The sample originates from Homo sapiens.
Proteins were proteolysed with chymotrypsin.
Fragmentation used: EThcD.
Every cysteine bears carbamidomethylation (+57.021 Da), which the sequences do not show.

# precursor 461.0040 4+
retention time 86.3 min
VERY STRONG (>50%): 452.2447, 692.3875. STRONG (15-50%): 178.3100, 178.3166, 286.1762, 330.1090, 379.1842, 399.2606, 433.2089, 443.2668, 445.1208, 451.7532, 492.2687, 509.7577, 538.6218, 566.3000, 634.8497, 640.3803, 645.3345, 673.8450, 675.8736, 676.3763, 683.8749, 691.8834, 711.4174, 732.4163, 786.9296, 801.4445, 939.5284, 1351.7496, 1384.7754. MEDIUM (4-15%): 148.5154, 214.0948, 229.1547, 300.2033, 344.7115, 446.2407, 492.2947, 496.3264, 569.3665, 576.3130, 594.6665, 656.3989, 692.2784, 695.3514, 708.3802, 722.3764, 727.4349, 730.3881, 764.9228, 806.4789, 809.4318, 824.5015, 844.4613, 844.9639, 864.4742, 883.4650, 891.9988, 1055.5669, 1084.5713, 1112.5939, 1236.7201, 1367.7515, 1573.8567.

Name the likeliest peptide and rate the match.
HSHIDAPKDIASGLIGPL - confident, 99%

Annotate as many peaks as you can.
229.1547 y2, 286.1762 y3, 379.1842 c3, 399.2606 y4, 452.2447 c8^2, 492.2687 c4, 496.3264 z5, 509.7577 c9^2, 566.3000 c10^2, 569.3665 y6, 576.3130 c17^3, 640.3803 z7, 645.3345 c12^2, 656.3989 y7, 673.8450 c13^2, 675.8736 z14^2, 676.3763 z14^2 13C, 711.4174 z8, 727.4349 y8, 730.3881 c14^2, 732.4163 z15^2, 786.9296 c15^2, 824.5015 z9, 844.4613 z17^2, 844.9639 z17^2 13C, 939.5284 z10, 1236.7201 z13+H, 1351.7496 z14+H

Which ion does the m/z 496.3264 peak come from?
What appears at m/z 496.3264 is z5, namely the last 5 residues (LIGPL), charge 1+.